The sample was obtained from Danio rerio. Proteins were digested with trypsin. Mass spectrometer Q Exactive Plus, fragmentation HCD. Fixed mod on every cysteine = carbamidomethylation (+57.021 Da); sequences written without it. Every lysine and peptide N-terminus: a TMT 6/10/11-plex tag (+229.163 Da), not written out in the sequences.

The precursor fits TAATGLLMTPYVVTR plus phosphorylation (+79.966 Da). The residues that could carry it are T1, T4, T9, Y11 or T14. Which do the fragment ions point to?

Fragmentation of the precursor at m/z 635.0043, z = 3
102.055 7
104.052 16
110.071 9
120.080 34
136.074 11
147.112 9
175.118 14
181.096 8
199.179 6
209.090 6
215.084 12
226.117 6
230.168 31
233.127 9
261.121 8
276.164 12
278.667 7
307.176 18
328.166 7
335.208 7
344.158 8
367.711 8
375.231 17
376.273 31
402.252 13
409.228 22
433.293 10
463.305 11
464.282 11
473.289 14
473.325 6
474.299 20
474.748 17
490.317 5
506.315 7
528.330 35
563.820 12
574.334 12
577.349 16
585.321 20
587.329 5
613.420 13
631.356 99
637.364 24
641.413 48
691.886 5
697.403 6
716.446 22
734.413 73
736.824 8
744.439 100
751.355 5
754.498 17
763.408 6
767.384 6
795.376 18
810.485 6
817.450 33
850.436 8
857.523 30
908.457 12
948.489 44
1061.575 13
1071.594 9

The modified site is T9, giving TAATGLLMT(ph)PYVVTR. There is a fit between y6++ at 367.711, y5 at 637.364 and y6 at 734.413 and T9, and none between y6++ at 367.711, y5 at 637.364 and y6 at 734.413 and Y11. There is a fit between b5 at 631.356, b6 at 744.439 and b7 at 857.523 and T9, and none between b5 at 631.356, b6 at 744.439 and b7 at 857.523 and T4. A fit to y4 at 474.299, y5 at 637.364 and y6 at 734.413 is obtained with T9 and not with T14.

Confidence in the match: high, 99%
Fragment assignments: 744.44: b6 | 631.36: b5 | 734.41: y6 | 948.49: y8-H3PO4 | 817.45: y7-H3PO4 | 230.17: intact tag | 857.52: b7 | 637.36: y5 | 409.23: y7-H3PO4++ | 716.45: a6 | 474.30: y4 | 474.75: y8-H3PO4++ | 375.23: y3 | 104.05: imm(M) | 473.29: b3 | 175.12: y1 | 1061.58: y9-H3PO4 | 402.25: b2 | 276.16: y2 | 574.33: b4 | 136.07: imm(Y) | 233.13: internal-PY-CO | 1071.59: b9-H3PO4 | 261.12: internal-PY | 367.71: y6++